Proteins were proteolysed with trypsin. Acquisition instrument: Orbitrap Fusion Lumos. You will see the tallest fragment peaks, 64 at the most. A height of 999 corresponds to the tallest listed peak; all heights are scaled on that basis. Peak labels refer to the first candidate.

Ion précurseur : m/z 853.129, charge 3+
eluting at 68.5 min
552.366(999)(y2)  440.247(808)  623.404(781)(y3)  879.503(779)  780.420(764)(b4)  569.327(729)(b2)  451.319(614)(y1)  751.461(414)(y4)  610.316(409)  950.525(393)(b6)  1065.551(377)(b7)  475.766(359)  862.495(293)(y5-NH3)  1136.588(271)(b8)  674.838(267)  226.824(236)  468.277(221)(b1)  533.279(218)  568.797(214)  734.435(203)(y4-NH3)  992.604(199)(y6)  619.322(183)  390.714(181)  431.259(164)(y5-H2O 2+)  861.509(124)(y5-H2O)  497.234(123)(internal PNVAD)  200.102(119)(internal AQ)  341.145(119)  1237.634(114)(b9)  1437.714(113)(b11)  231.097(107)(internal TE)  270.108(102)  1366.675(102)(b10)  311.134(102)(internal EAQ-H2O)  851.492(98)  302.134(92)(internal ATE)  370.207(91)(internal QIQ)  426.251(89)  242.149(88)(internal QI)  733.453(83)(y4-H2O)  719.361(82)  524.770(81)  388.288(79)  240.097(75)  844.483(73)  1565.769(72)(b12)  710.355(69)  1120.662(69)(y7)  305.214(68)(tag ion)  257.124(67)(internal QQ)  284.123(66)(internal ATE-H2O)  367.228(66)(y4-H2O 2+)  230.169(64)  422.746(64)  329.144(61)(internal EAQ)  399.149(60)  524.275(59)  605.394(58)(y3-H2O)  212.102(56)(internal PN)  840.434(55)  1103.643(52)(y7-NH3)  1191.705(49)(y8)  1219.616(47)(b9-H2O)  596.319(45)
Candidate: (+304.21)-YTPNVADATEAQIQQATK(+304.21) (prob. 99%)
PTMs: a TMTpro tag on the N-terminus and a TMTpro tag on K18; Chemical formula: C99[13C]14H183N25[15N]4O37; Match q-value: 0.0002